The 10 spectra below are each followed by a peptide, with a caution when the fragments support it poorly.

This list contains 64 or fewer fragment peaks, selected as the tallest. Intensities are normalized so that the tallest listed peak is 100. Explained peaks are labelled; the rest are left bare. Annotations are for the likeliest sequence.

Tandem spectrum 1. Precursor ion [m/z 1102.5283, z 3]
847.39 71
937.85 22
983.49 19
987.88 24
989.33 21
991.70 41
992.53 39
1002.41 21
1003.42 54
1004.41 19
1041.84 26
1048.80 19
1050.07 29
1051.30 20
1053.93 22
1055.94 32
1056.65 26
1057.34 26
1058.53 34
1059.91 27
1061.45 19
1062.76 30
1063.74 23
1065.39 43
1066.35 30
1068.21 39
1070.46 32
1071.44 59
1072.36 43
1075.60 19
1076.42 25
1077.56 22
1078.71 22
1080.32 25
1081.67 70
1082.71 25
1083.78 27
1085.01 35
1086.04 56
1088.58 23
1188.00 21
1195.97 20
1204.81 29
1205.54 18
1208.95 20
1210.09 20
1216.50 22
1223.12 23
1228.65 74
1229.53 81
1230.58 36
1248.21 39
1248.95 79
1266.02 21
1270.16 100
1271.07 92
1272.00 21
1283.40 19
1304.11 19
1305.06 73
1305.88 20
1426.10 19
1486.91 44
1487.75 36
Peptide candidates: no peptide assigned

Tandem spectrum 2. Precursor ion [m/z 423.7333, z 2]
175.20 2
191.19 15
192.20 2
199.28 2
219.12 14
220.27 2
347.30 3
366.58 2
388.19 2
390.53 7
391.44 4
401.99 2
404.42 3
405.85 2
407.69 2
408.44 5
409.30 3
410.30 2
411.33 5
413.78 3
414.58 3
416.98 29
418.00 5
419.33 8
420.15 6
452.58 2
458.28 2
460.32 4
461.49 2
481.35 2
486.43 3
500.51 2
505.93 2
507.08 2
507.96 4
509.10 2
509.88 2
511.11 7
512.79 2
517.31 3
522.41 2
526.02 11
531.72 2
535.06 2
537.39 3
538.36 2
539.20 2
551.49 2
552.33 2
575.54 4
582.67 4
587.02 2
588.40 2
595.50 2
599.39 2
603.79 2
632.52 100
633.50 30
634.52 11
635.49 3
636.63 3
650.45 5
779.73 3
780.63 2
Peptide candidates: no reliable match

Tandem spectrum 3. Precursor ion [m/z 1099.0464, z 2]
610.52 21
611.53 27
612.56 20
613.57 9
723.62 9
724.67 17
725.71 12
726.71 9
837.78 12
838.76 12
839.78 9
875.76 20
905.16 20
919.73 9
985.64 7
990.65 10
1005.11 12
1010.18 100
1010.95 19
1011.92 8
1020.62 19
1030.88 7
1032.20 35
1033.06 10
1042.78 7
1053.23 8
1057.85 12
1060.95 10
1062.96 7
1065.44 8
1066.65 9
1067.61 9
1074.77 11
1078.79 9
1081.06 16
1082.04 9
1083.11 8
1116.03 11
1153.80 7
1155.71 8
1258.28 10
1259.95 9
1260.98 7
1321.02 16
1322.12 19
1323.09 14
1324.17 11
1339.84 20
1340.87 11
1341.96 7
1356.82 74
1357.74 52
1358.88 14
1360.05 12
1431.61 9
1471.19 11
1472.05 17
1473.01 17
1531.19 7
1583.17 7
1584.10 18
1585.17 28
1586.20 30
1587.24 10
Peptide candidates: no peptide assigned

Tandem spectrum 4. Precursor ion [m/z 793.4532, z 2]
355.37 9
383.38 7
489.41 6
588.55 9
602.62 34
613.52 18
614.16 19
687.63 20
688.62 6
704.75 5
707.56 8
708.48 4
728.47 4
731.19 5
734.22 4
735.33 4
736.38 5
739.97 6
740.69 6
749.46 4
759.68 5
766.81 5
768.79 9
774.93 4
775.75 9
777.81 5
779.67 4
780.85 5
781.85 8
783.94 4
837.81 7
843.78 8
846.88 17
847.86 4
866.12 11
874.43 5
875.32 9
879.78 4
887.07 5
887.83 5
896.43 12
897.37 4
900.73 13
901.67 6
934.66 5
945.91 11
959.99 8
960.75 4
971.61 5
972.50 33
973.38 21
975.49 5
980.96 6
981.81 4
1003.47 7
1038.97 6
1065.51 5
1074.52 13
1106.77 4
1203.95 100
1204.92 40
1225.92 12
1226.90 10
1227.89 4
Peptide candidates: no confident match

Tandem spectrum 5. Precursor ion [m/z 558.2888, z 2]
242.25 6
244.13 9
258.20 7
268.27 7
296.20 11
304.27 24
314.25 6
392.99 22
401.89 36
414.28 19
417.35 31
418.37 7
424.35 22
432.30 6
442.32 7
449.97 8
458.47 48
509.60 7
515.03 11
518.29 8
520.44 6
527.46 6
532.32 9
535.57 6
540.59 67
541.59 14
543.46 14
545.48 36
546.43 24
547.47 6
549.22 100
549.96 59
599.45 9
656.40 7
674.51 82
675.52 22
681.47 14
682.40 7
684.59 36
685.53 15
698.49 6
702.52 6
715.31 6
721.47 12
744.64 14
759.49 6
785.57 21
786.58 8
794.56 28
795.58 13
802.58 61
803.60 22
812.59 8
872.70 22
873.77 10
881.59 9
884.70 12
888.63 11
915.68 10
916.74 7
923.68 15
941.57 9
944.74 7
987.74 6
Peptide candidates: none found

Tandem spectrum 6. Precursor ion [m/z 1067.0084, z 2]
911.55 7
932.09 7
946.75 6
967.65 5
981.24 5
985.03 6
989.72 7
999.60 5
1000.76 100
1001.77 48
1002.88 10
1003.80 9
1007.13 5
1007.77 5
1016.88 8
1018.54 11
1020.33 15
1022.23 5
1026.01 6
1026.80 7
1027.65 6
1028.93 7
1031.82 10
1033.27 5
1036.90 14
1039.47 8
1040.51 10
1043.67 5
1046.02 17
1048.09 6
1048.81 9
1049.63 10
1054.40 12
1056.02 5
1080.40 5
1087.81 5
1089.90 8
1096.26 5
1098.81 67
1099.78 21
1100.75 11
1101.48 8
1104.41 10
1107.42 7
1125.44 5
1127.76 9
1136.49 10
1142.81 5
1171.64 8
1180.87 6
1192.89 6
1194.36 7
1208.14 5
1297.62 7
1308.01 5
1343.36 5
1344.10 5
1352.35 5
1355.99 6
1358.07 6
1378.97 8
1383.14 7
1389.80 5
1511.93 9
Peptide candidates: no peptide assigned

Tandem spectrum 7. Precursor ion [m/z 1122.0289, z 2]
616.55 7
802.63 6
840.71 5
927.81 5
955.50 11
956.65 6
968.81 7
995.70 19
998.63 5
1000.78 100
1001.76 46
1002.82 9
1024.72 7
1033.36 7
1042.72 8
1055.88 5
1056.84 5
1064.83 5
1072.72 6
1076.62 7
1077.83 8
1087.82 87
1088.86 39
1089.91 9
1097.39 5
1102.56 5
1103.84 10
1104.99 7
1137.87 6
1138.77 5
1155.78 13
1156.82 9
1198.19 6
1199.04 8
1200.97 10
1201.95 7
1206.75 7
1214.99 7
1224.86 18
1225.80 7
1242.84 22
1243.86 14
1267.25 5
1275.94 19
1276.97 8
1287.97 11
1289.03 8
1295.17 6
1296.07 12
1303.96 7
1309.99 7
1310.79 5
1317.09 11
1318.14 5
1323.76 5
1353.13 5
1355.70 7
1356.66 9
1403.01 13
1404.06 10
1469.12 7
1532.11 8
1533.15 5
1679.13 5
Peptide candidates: none found

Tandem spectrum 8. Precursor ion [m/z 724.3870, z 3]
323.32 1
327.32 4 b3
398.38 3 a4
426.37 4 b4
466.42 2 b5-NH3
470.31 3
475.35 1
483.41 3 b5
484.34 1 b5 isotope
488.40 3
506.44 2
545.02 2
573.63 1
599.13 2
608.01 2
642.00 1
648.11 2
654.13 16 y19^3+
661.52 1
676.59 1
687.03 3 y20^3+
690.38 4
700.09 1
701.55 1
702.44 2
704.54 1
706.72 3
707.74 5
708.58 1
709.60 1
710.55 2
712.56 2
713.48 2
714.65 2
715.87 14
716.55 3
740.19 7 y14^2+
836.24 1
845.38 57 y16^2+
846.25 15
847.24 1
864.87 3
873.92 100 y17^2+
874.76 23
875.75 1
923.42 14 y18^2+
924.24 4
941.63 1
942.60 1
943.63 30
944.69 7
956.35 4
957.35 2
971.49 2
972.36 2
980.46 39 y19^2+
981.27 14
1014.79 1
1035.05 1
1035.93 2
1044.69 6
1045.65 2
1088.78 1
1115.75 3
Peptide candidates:
1. LVNVGPLPVGPGSNLEDHTQK - 0.90
Share of listed intensity explained: 56%; Residues the ladder does not order: P6-L7, P8-K21

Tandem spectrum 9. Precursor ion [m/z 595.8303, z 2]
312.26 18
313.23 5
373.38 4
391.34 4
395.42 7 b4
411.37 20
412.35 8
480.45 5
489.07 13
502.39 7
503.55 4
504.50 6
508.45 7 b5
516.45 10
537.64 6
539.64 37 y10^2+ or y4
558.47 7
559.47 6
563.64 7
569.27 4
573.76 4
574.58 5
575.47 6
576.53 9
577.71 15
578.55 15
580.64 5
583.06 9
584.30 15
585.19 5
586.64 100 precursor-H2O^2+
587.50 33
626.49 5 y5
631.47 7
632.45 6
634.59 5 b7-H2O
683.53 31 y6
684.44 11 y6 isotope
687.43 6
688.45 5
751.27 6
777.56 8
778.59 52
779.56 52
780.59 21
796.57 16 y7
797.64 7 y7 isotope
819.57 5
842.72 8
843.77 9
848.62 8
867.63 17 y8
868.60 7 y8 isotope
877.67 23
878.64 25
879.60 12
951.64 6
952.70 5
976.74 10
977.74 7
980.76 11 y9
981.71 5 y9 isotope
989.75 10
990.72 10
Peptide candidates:
1. IPIAIGSNSYR - 0.60

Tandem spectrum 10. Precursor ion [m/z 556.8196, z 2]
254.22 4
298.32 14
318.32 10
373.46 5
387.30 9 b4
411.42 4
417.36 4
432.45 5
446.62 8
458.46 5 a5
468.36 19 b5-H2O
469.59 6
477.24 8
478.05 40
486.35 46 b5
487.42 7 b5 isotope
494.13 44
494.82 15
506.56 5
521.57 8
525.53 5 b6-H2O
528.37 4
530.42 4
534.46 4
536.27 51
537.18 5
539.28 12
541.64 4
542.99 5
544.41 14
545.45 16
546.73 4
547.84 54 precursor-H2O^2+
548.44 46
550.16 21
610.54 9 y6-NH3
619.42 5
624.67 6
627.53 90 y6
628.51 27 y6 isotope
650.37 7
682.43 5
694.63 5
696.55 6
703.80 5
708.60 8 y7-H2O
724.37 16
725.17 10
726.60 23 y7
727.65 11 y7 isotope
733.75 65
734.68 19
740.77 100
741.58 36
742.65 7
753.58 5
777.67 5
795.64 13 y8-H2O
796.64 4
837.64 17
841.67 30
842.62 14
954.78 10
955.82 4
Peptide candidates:
1. VSLSVGTPPQK - 0.30

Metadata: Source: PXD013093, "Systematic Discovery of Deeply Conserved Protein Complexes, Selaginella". The sample was sourced from Selaginella moellendorffii. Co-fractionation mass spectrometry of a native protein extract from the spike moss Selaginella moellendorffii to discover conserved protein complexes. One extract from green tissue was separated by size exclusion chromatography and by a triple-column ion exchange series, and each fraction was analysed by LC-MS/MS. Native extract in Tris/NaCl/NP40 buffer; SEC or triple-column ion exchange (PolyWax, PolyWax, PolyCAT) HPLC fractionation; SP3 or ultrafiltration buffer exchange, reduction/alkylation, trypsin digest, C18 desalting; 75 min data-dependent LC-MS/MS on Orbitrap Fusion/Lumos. Digested with trypsin. MS/MS acquired on Orbitrap Fusion Lumos. Fragments were measured at unit resolution, so match them within 0.5 m/z.